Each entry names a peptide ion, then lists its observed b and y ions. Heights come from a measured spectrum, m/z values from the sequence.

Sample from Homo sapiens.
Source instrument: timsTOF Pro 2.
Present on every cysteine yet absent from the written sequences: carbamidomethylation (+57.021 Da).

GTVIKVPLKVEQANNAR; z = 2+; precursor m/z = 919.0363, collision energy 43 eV
474.242: 31 = y_4
499.324: 16 = b_5
598.392: 67 = b_6
673.338: 64 = y_6
1239.680: 100 = y_11
1338.749: 51 = y_12

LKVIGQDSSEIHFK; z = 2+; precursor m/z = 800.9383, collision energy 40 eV
242.186: 31 = b_2
294.181: 6 = y_2
341.255: 49 = b_3
431.240: 49 = y_3
454.339: 18 = b_4
511.360: 34 = b_5
544.324: 49 = y_4
639.419: 17 = b_6
754.446: 7 = b_7
760.399: 14 = y_6
847.431: 13 = y_7
928.510: 18 = b_9
962.458: 14 = y_8
1057.552: 35 = b_10
1090.516: 13 = y_9
1147.538: 100 = y_10
1170.636: 11 = b_11
1260.622: 36 = y_11
1307.695: 12 = b_12
1359.690: 37 = y_12

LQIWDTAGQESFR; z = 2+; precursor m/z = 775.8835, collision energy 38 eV
242.150: 100 = b_2
322.187: 26 = y_2
355.234: 57 = b_3
409.219: 36 = y_3
538.262: 31 = y_4
541.313: 11 = b_4
656.340: 14 = b_5
666.321: 21 = y_5
723.342: 63 = y_6
757.388: 24 = b_6
794.379: 32 = y_7
828.425: 20 = b_7
885.446: 3 = b_8
895.427: 42 = y_8
1010.454: 68 = y_9
1196.533: 64 = y_10
1309.617: 45 = y_11
1437.676: 6 = y_12

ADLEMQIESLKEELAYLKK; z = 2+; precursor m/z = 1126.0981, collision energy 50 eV
388.292: 67 = y_3
429.198: 38 = b_4
551.355: 40 = y_4
560.238: 87 = b_5
688.297: 67 = b_6
735.476: 22 = y_6
801.381: 44 = b_7
864.519: 17 = y_7
930.424: 65 = b_8
993.562: 46 = y_8
1121.656: 35 = y_9
1130.540: 16 = b_10
1321.773: 100 = y_11
1387.677: 24 = b_12
1450.815: 17 = y_12
1691.958: 35 = y_14

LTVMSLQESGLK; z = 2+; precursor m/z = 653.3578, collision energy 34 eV
314.207: 17 = b_3
317.218: 15 = y_3
404.250: 10 = y_4
533.293: 22 = y_5
645.364: 32 = b_6
661.352: 43 = y_6
773.423: 5 = b_7
774.436: 40 = y_7
861.468: 100 = y_8
992.508: 59 = y_9
1091.577: 37 = y_10
1192.624: 31 = y_11

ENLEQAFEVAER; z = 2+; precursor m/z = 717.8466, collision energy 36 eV
244.093: 55 = b_2
304.162: 22 = y_2
357.177: 34 = b_3
375.199: 51 = y_3
474.267: 35 = y_4
486.219: 65 = b_4
603.310: 68 = y_5
614.278: 31 = b_5
685.315: 10 = b_6
750.378: 76 = y_6
821.415: 100 = y_7
949.474: 63 = y_8
1078.516: 18 = y_9
1191.600: 42 = y_10

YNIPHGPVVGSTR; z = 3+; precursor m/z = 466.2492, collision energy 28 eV
278.114: 16 = b_2
363.199: 34 = y_3
420.220: 59 = y_4
455.249: 43 = y_9++
489.264: 39 = b_9++
503.775: 18 = y_10++
519.289: 59 = y_5
617.339: 52 = y_12++
618.357: 7 = y_6
625.309: 7 = b_5
715.410: 18 = y_7
772.431: 100 = y_8
878.452: 39 = b_8
909.490: 7 = y_9
1006.543: 27 = y_10

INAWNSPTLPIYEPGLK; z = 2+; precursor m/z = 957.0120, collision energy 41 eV
299.171: 40 = b_3
414.271: 100 = y_4
485.251: 31 = b_4
543.314: 50 = y_5
599.294: 30 = b_5
686.326: 24 = b_6
706.377: 36 = y_6
884.426: 20 = b_8
916.514: 53 = y_8
997.510: 42 = b_9
1029.598: 21 = y_9
1130.646: 9 = y_10
1207.647: 8 = b_11
1227.698: 57 = y_11
1314.730: 31 = y_12
1428.773: 17 = y_13
1596.806: 18 = b_14
1685.890: 32 = y_15

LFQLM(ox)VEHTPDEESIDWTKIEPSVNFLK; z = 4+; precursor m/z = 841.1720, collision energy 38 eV
261.158: 100 = y_4++
261.160: 63 = b_2
389.218: 73 = b_3
407.265: 14 = y_3
507.758: 42 = b_8++
558.281: 72 = b_9++
587.845: 50 = y_10++
638.369: 36 = y_11++
649.338: 45 = b_5
707.409: 14 = y_6
731.409: 33 = y_12++
793.364: 13 = b_13++
804.461: 24 = y_7
836.880: 31 = b_14++
877.449: 24 = b_7
888.980: 50 = y_15++
933.504: 12 = y_8
1014.508: 52 = b_8
1046.588: 41 = y_9
1075.536: 38 = y_18++
1094.499: 12 = b_18++
1115.555: 12 = b_9
1124.063: 71 = y_19++
1174.586: 64 = y_20++
1174.683: 52 = y_10
1279.610: 47 = b_21++
1307.637: 77 = y_22++
1585.720: 24 = b_13

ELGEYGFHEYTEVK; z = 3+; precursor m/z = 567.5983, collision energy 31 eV
246.181: 76 = y_2
453.222: 25 = y_7++
476.271: 10 = y_4
526.756: 55 = y_8++
555.267: 100 = y_9++
636.798: 21 = y_10++
639.335: 38 = y_5
729.830: 19 = y_12++
768.377: 29 = y_6
905.436: 9 = y_7
1052.505: 9 = y_8
1109.526: 17 = y_9
1272.589: 10 = y_10

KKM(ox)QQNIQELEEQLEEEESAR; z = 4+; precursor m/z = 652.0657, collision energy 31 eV
246.156: 49 = y_2
333.188: 11 = y_3
425.183: 37 = y_7++
462.231: 100 = y_4
508.271: 43 = b_8++
572.793: 52 = b_9++
591.273: 68 = y_5
610.276: 34 = y_10++
629.335: 45 = b_10++
660.350: 41 = b_5
693.856: 59 = b_11++
720.316: 67 = y_6
758.377: 11 = b_12++
822.406: 20 = b_13++
849.358: 76 = y_7
878.949: 33 = b_14++
887.477: 45 = b_7
1090.501: 21 = y_9